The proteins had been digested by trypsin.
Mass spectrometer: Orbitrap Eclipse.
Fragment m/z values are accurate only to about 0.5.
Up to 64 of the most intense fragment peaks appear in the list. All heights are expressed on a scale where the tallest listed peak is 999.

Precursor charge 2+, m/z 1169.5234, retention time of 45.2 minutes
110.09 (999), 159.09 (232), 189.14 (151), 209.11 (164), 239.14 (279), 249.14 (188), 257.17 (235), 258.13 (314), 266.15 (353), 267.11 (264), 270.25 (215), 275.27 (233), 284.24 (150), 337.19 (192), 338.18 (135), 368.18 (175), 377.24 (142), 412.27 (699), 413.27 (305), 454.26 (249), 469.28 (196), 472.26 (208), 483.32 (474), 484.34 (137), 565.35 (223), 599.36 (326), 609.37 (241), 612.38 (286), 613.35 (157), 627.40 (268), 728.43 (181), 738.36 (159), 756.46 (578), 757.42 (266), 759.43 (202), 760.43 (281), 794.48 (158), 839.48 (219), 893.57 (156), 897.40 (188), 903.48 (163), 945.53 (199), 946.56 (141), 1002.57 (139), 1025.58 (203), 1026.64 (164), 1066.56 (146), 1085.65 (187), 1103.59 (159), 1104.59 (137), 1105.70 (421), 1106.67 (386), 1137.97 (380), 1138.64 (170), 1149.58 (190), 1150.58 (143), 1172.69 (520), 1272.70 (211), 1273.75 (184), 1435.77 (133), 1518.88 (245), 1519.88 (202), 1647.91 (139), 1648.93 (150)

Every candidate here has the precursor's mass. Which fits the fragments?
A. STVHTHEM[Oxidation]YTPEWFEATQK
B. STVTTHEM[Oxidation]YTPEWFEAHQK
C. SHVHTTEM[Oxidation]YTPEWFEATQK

B. Tally of matched b and y ions: 4 for A, 14 for B and 2 for C.

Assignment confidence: 0.99
Ions assigned: y2+ +QK at 275.27, y3+ +H at 412.27, y4+ +A at 483.32, y5+ +E at 612.38, y6+ +F at 759.43, y7+ +W at 945.53, y10+ +TPE at 1272.70, y11+ +Y at 1435.77, b2+ +ST at 189.14, b6+ at 627.40, b7+ +E at 756.46, b8+ +M[Oxidation] at 903.48, b9+ +Y at 1066.56, y2-H2O+ at 257.17, b3-H2O+ at 270.25, b5-H2O+ at 472.26, b6-H2O+ at 609.37, b7-H2O+ at 738.36, b10-H2O+ at 1149.58, a6+ at 599.36, a7+ at 728.43, H immonium at 110.09, W immonium at 159.09, y4+ 13C at 484.34, b7+ 13C at 757.42, y7+ 13C at 946.56, b10-H2O+ 13C at 1150.58, y10+ 13C at 1273.75